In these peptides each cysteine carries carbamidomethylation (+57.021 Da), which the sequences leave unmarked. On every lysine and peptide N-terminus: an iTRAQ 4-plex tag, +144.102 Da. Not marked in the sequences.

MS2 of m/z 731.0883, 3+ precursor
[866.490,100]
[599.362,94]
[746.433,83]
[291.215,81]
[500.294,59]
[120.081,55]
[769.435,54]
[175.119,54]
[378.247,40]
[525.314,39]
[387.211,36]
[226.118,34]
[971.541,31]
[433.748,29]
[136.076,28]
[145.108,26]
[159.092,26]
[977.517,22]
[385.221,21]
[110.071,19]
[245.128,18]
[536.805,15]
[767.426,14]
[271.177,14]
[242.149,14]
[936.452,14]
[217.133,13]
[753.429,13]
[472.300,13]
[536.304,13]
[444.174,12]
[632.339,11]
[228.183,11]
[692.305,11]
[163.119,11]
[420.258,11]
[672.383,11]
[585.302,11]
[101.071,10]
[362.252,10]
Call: NQIVFPAGILQPPFFSK (prob. 0.99)
PTMs: only the fixed ones | Mass error: -0.6 ppm | Matched intensity: 75% | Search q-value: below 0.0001 | Species: Mus musculus | Observed mass: 2190.243 Da
Fragment annotation:
866.490  y_6
599.362  b_4
746.433  b_5
291.215  y_1
500.294  b_3
120.081  imm(F)
769.435  y_5
378.247  y_2
525.314  y_3
387.211  b_2
226.118  int(QP)
971.541  b_8
433.748  y_6^2
145.108  intact tag
977.517  y_7-17
385.221  y_5^2
245.128  int(FP)
242.149  int(QI)
217.133  int(FP-28)
472.300  a_3
672.383  y_4
101.071  imm(Q)

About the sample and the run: The sample derives from Mus musculus. Recorded for this sample: material: sperm; itraq mix: Cmtm4 knockout and wild type. The peptides come from proteins digested with trypsin. MS/MS acquired on Q Exactive.